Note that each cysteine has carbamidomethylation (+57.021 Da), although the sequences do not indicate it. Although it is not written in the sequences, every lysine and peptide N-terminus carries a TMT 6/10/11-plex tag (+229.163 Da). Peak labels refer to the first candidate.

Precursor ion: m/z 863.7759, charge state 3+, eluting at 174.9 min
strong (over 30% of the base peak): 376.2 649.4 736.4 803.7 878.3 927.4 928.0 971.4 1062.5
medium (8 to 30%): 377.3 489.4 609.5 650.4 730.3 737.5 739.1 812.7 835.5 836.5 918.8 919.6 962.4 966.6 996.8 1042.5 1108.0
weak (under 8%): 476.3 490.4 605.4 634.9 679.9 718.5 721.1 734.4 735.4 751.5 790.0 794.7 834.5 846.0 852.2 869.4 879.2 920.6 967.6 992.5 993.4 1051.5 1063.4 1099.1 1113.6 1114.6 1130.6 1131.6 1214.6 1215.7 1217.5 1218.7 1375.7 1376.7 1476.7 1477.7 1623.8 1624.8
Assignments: {"376.2": "y1 +K", "489.4": "y2 +L", "649.4": "y3 +C", "736.4": "y4 +S", "835.5": "y5 +V", "966.6": "y6 +M", "1214.6": "y8 +TF", "476.3": "b2 +FV", "605.4": "b3 +E", "734.4": "b4 +E", "1130.6": "b8", "1217.5": "b9 +S", "609.5": "b9 2+", "1375.7": "b11 +SA", "1476.7": "b12 +T", "739.1": "b12 2+", "1623.8": "b13 +F", "812.7": "b13 2+", "878.3": "b14 2+ +M", "927.4": "b15 2+ +V", "971.4": "b16 2+ +S", "1108.0": "b18 2+ +CL", "718.5": "y4-H2O", "803.7": "b13-H2O 2+", "834.5": "a5", "730.3": "y11 2+ or b12-H2O 2+", "1042.5": "b17-H2O 2+ or b17-NH3 2+", "490.4": "y2 isotope", "650.4": "y3 isotope", "735.4": "b4 isotope", "737.5": "y4 isotope", "836.5": "y5 isotope", "967.6": "y6 isotope", "1215.7": "y8 isotope", "1376.7": "b11 isotope", "1477.7": "b12 isotope"}
Candidate sequences:
1) FVEEQGPNSSATFMVSCLK, 99%
Modified residues: only the fixed ones
Formula: C108[13C]8H183N25[15N]2O35S2
Monoisotopic mass: 2588.3020 Da
Mass error: +1.5 ppm
Backbone bonds with an ion: 13 of 18
Organism: Homo sapiens
Neutral mass: 2588.306 Da
Residues the ladder does not order: F1-V2, Q5-N8, S10-A11

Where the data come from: Organism(s): Homo sapiens. The sample was digested using trypsin. The measurements used Orbitrap Fusion Lumos as the mass spectrometer and CID for fragmentation. Low-resolution MS/MS; allow 0.5 m/z on fragment masses.